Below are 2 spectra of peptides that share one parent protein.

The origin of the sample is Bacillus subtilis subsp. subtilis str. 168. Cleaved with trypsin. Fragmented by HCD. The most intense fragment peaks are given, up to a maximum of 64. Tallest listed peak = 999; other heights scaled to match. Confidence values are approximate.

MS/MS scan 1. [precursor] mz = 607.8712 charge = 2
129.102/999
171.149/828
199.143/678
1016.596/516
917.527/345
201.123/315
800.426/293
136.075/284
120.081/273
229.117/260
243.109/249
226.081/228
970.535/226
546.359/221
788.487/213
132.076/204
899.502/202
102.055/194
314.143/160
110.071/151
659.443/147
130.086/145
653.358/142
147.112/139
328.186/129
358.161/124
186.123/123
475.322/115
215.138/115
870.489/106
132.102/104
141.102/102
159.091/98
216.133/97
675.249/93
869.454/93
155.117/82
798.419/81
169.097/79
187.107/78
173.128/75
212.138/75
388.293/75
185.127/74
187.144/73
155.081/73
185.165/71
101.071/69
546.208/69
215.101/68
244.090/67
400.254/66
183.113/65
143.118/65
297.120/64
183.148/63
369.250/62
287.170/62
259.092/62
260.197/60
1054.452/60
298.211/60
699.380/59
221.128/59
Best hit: VVVEEIASKLK [0.99]
Fragment matches: {"147.112": "y1", "260.197": "y2", "388.293": "y3", "475.322": "y4", "546.359": "y5", "659.443": "y6", "788.487": "y7", "917.527": "y8", "1016.596": "y9", "199.143": "b2", "298.211": "b3", "129.102": "y1-H2O", "130.086": "y1-NH3", "171.149": "a2", "287.170": "int(ASK)", "328.186": "int(VVE)", "358.161": "int(VEE)", "400.254": "int(IASK)", "102.055": "immonium E"}

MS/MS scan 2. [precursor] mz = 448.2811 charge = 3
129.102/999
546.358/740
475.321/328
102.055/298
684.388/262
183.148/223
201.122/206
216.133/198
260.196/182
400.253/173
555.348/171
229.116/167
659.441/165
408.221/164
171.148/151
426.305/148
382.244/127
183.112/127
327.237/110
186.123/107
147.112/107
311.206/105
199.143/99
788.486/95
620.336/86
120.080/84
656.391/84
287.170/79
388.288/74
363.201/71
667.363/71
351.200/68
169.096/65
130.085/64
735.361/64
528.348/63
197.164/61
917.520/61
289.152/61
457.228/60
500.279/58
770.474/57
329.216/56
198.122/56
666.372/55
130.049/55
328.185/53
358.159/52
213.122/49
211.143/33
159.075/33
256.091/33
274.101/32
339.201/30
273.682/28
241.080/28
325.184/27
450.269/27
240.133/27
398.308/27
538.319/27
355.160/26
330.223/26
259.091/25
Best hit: KVVVEEIASKLK [0.99]
Fragment matches: {"147.112": "y1", "260.196": "y2", "388.288": "y3", "475.321": "y4", "546.358": "y5", "273.682": "y5^2", "659.441": "y6", "330.223": "y6^2", "788.486": "y7", "917.520": "y8", "327.237": "b3", "426.305": "b4", "555.348": "b5", "684.388": "b6", "129.102": "y1-H2O", "130.085": "y1-NH3", "528.348": "y5-H2O", "770.474": "y7-H2O", "211.143": "b2-NH3", "538.319": "b5-NH3", "666.372": "b6-H2O", "667.363": "b6-NH3", "398.308": "a4", "656.391": "a6", "287.170": "int(ASK)", "311.206": "int(SKL-H2O)", "328.185": "int(VVE)", "329.216": "int(SKL)", "358.159": "int(VEE)", "400.253": "int(IASK)", "457.228": "int(VVEE)", "102.055": "immonium E"}

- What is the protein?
  Large ribosomal subunit protein uL10 (rplJ, P42923).

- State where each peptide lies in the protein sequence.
  KVVVEEIASKLK (9-20), VVVEEIASKLK (10-20).

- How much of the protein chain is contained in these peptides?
  The sequence coverage is 12 of 166 residues, equal to 7%.